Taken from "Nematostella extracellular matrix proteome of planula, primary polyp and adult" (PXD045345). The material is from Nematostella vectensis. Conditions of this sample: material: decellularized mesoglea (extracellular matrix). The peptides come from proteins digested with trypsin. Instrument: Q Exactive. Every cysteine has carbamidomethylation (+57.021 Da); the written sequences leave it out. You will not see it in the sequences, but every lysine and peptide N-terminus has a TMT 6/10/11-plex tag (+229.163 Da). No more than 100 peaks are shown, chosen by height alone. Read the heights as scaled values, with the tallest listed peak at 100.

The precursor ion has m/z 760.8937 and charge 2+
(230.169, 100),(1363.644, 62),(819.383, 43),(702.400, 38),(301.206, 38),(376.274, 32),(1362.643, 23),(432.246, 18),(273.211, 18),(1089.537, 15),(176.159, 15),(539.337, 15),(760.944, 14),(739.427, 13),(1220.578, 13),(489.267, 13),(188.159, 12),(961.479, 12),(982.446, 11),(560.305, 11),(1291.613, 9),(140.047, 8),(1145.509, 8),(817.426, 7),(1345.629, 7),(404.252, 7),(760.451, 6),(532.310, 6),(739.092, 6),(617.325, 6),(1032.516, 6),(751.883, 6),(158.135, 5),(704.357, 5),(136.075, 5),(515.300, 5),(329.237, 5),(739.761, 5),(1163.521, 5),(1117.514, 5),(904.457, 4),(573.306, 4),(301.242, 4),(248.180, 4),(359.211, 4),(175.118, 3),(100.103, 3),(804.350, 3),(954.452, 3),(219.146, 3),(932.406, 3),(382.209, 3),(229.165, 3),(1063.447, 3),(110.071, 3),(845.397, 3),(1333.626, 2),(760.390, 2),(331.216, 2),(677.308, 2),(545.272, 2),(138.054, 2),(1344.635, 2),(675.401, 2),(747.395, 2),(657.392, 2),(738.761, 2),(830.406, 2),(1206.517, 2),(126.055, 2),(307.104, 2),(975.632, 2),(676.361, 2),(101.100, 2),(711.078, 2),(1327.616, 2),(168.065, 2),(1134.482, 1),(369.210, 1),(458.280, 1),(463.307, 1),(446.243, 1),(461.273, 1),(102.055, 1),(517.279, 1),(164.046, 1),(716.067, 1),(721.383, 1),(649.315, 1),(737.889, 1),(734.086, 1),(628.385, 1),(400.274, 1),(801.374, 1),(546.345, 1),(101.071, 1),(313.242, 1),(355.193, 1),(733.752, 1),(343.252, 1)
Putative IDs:
  AMGAGSDYYK: very strong, 99%
Theoretical neutral mass: 1519.7747 Da | Share of listed intensity explained: 59% | Bond coverage: 9 of 9 | Organism: Nematostella vectensis | Precursor neutral mass: 1519.773 Da
Explained peaks: cleaved tag 230.169, b7 819.383, y3 702.400, b1 301.206, y1 376.274, b2 432.246, a1 273.211, y8 1089.537, y2 539.337, y9 1220.578, b3 489.267, y6 961.479, b8 982.446, b4 560.305, b9 1145.509, y4 817.426, a2 404.252, a4 532.310, b5 617.325, y7 1032.516, precursor-H2O 2+ 751.883, b6 704.357, imm Y 136.075, a9 1117.514, y5 904.457, a8 954.452, y8 2+ 545.272, a6 676.361, a3 461.273, b7-H2O 801.374